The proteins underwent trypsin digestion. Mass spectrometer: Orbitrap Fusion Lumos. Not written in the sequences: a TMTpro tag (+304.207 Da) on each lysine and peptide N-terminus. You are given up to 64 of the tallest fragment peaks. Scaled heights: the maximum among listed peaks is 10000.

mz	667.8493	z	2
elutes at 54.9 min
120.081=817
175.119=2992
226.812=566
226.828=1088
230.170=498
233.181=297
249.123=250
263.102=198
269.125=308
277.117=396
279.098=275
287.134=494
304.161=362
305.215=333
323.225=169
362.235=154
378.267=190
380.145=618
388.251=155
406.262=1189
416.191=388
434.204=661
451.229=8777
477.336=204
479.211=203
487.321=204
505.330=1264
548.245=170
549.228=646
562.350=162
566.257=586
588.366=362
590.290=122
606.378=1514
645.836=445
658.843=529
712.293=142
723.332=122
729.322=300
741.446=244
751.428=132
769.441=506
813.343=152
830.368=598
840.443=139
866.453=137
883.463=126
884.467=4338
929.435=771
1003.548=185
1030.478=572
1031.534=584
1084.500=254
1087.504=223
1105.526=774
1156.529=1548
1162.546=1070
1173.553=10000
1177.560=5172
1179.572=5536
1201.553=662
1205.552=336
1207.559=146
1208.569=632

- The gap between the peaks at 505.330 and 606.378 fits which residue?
  Here the gap is 101.048, a match for threonine (T) with its residue mass of 101.048.

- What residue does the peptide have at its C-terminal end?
  Arginine (R)

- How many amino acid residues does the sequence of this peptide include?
  The peptide is 8 residues long.

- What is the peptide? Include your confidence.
  TVTYDFER, probability 99%

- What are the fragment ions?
  m/z 120.081: imm F
m/z 175.119: y1
m/z 249.123: internal-FE-CO
m/z 263.102: internal-DF
m/z 277.117: internal-FE
m/z 279.098: internal-YD
m/z 287.134: y2-NH3
m/z 304.161: y2
m/z 305.215: cleaved tag
m/z 378.267: a1
m/z 380.145: internal-TYD
m/z 406.262: b1
m/z 434.204: y3-NH3
m/z 451.229: y3
m/z 477.336: a2
m/z 479.211: internal-VTYD
m/z 487.321: b2-H2O
m/z 505.330: b2
m/z 548.245: y4-H2O
m/z 549.228: y4-NH3
m/z 566.257: y4
m/z 588.366: b3-H2O
m/z 606.378: b3
m/z 658.843: prec-H2O(2+)
m/z 712.293: y5-NH3
m/z 729.322: y5
m/z 741.446: a4
m/z 751.428: b4-H2O
m/z 769.441: b4
m/z 813.343: y6-NH3
m/z 830.368: y6
m/z 866.453: b5-H2O
m/z 884.467: b5
m/z 929.435: y7
m/z 1003.548: a6
m/z 1031.534: b6

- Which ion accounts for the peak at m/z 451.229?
  The ion observed at m/z 451.229 is y3. It represents the last 3 residues (FER), charge 1+.